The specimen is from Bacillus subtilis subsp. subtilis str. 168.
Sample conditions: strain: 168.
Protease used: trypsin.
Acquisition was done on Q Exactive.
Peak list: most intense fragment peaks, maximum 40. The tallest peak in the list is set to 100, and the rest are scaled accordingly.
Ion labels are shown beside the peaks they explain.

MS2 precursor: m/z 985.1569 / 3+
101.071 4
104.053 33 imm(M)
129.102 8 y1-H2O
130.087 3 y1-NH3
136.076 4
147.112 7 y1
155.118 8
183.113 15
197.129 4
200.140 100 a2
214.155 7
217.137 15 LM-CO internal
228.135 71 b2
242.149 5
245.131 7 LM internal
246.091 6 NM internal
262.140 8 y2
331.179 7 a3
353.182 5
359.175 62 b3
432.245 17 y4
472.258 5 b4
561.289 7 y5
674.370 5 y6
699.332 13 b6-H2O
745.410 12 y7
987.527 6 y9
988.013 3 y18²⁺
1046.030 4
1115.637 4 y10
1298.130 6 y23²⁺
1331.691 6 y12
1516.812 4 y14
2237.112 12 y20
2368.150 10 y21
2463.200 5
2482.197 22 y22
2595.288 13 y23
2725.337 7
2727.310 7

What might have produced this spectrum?
NLMLNMFDIDTEGKTDKEIALEGIDK
Confidence: 99%

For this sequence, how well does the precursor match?
Theoretical m/z 985.1560; mass error +1.0 ppm.

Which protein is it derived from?
Probable NADH-dependent butanol dehydrogenase 2 (yugK, O05240), residues 306 to 331.

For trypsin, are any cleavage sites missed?
The enzyme failed to cut after K14 and K17, giving a count of 2.